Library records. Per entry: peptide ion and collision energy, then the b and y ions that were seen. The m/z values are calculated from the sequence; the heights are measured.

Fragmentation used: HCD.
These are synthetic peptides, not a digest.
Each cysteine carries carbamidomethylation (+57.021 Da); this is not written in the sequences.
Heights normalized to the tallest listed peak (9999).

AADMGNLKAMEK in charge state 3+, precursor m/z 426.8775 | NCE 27
143.08|3200 b2
147.11|1500 y1
258.11|800 b3
276.16|600 y2
407.20|500 y3
417.23|400 y7^2
445.74|3100 y8^2
478.23|1400 y4
511.26|5497 y9^2
568.78|9999 y10^2
604.29|4199 y11^2
606.33|1200 y5
719.41|700 y6
833.45|500 y7
890.48|2199 y8
1021.52|200 y9

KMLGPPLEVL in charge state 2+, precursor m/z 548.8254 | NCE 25
132.10|3100 y1
231.17|3999 y2
260.14|400 b2
312.68|400 b6^2
360.21|300 y3
369.22|300 b7^2
373.23|1300 b3
430.25|900 b4
433.74|3300 b8^2
483.28|2900 b9^2
527.30|400 b5
570.35|200 y5
624.35|200 b6
667.40|700 y6
724.42|700 y7
737.44|1600 b7
866.48|9999 b8
965.55|4499 b9

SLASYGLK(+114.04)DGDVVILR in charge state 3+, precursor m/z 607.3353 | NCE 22
175.12|400 y1
201.12|2900 b2
250.68|200 y4^2
272.16|700 b3
288.20|500 y2
359.19|400 b4
401.29|800 y3
443.75|200 y8^2
500.36|1300 y4
564.82|1100 y9^2
599.42|500 y5
611.29|300 b11^2
621.36|500 y10^2
649.88|2700 y11^2
660.83|300 b12^2
692.36|300 b7
731.41|1800 y12^2
771.47|400 y7
774.92|3798 y13^2
810.44|9999 y14^2
886.50|1500 y8
1128.64|200 y9
1221.57|400 b11

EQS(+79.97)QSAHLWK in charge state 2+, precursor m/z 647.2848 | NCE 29
147.11|6498 y1
258.11|1999 b2
333.19|9999 y2
425.11|300 b3
435.24|200 y7^2
446.28|5000 y3
518.73|600 y8^2
583.34|4299 y4
654.37|3100 y5
741.40|6699 y6
848.29|500 b7
869.46|2199 y7
961.38|500 b8
1036.46|2500 y8
1147.46|500 b9

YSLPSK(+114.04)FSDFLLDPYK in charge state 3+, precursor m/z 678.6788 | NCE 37
147.11|1899 y1
251.10|2400 b2
310.18|1600 y2
407.23|9999 y3
522.26|2400 y4
635.34|2300 y5
748.42|1700 y6
835.92|1300 y13^2
892.47|400 y14^2
895.49|1500 y7
1010.52|700 y8
1097.55|1600 y9
1244.62|1700 y10